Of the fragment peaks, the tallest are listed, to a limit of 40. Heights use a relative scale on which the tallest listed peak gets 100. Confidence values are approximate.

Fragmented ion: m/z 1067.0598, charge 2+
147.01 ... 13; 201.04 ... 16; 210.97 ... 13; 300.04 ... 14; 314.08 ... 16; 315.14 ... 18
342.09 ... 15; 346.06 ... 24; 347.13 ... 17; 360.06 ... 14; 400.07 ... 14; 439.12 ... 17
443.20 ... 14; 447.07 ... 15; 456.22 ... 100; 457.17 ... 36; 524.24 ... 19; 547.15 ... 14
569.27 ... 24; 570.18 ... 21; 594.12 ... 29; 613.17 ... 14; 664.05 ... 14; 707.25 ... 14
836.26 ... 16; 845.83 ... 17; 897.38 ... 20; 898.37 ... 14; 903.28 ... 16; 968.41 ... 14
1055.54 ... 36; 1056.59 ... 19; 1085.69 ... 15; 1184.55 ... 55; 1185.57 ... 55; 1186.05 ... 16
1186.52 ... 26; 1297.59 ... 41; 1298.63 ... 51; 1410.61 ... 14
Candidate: EFTTEDILESASQIIPLAR - 0.90
Modified residues: none | Elemental formula: C94H153N23O33 | Intensity explained: 47% | From protein: Uncharacterized AAA domain-containing protein ycf46 (Tery_4713, Q10VP8) | Precursor neutral mass: 2132.105 Da | Residues the ladder does not order: E1-D6, S12-I14, P16-R19
Assigned peaks: [(342.09, "y3-NH3"), (360.06, "b3-H2O"), (439.12, "y4-NH3"), (456.22, "y4"), (457.17, "y4 isotope"), (569.27, "y5"), (836.26, "b7"), (897.38, "y8"), (898.37, "y8 isotope"), (968.41, "y9"), (1055.54, "y10"), (1056.59, "y10 isotope"), (1184.55, "y11"), (1297.59, "y12"), (1410.61, "y13")]

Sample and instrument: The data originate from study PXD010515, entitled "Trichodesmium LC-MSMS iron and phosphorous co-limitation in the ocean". In terms of species, the sample is from Trichodesmium erythraeum IMS101. Sample conditions: strain: IMS101. enzyme=trypsin. Instrument | Orbitrap Fusion. Fragment m/z values are accurate only to about 0.5.